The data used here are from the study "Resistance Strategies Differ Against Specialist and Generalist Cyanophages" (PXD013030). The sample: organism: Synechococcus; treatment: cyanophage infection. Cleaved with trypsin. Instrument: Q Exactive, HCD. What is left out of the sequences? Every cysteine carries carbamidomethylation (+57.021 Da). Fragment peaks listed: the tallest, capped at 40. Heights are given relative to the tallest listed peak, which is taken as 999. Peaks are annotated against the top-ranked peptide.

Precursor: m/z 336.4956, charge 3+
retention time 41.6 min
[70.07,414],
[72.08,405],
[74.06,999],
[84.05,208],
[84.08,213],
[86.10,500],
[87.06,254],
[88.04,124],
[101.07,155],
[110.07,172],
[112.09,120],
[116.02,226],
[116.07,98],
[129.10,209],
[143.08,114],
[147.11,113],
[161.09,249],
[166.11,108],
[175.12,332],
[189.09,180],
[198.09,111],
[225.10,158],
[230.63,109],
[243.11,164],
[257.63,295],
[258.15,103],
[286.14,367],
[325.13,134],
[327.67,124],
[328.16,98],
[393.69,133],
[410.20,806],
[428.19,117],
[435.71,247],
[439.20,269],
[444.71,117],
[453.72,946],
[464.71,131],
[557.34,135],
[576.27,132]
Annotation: 175.12 y1; 166.11 y2²⁺; 230.63 y3²⁺; 410.20 y6²⁺; 453.72 y7²⁺; 189.09 b2; 444.71 y7-H2O²⁺; 74.06 a1; 161.09 a2; 84.05 E-H2O immonium; 112.09 R-NH3 immonium
Top hit: TSTEEERR
Posterior probability: 95%
Calculated monoisotopic mass: 1006.4680 Da
Error: -3.0 ppm
Explained intensity: 42%